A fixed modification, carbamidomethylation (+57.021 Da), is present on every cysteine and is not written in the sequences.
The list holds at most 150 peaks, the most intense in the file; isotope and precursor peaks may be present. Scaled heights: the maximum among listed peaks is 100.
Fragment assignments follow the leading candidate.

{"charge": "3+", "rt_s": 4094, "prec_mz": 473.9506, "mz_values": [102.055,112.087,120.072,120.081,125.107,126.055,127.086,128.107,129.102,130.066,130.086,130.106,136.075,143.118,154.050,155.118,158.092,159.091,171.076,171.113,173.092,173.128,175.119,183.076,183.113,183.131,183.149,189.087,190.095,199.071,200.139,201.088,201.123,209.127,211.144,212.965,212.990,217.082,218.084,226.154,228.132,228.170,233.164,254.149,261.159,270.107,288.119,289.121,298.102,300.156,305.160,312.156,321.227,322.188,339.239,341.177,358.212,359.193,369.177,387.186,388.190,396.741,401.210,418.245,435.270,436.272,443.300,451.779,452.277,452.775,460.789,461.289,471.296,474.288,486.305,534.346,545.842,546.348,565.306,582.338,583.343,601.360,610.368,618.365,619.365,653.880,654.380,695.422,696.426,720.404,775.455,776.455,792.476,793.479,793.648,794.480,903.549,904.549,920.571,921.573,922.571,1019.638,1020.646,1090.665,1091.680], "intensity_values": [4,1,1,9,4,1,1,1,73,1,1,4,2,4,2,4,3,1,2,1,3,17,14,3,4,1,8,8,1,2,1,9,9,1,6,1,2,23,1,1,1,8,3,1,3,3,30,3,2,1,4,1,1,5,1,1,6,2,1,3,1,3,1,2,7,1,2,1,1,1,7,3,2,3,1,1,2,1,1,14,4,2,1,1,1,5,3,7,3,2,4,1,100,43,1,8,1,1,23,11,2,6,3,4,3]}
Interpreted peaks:
  175.119 y1 +R
  322.188 y2 +F
  435.270 y3 +L
  582.338 y4 +F
  695.422 y5 +I
  792.476 y6 +P
  396.741 y6(2+)
  920.571 y7 +K
  460.789 y7(2+)
  1019.638 y8 +V
  545.842 y9(2+) +A
  610.368 y10(2+) +E
  653.880 y11(2+) +S
  201.123 b2 +LS
  158.092 y1-NH3
  305.160 y2-NH3
  418.245 y3-NH3
  775.455 y6-NH3
  903.549 y7-NH3
  601.360 y10-H2O(2+)
  183.113 b2-H2O
  312.156 b3-H2O
  173.128 a2
  143.118 AV-CO internal
  171.113 AV internal
  173.092 EA-CO internal
  183.076 EA-H2O internal
  183.149 PI-CO internal
  189.087 SE-CO internal
  199.071 SE-H2O internal
  201.088 EA internal
  211.144 PI internal
  217.082 SE internal
  226.154 KP internal
  228.170 VK internal
  233.164 IF-CO internal
  261.159 IF internal
  270.107 SEA-H2O internal
  288.119 SEA internal
  300.156 EAV internal
  339.239 KPI internal
  358.212 PIF internal
  387.186 SEAV internal
  471.296 PIFL internal
  486.305 KPIF internal
  618.365 PIFLF internal
  102.055 imm. E
  112.087 imm. R-NH3
  120.081 imm. F
  218.084 SE internal iso1
  289.121 SEA internal iso1
  388.190 SEAV internal iso1
  436.272 y3 iso1
  461.289 y7(2+) iso1
  546.348 y9(2+) iso1
  583.343 y4 iso1
  619.365 PIFLF internal iso1
  654.380 y11(2+) iso1
  696.426 y5 iso1
  776.455 y6-NH3 iso1
  793.479 y6 iso1
  794.480 y6 iso2
  904.549 y7-NH3 iso1
  921.573 y7 iso1
  922.571 y7 iso2
  1020.646 y8 iso1
Rank 1: LSEAVKPIFLFR, very strong, 99%
Calculated monoisotopic mass: 1418.8286 Da
Precursor error: +1.0 ppm
Intensity explained: 78%
Backbone bonds with an ion: 11 of 11
Protein match: Cyclic nucleotide-binding domain-containing protein (DPMN_118652, A0A9D4GKH2)
Location: 114-125
Measured neutral mass: 1418.830 Da

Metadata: Species of origin: Dreissena polymorpha. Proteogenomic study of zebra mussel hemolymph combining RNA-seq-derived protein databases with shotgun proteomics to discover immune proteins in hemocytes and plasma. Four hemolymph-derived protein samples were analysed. Proteins were digested with trypsin. Instrument: Q Exactive.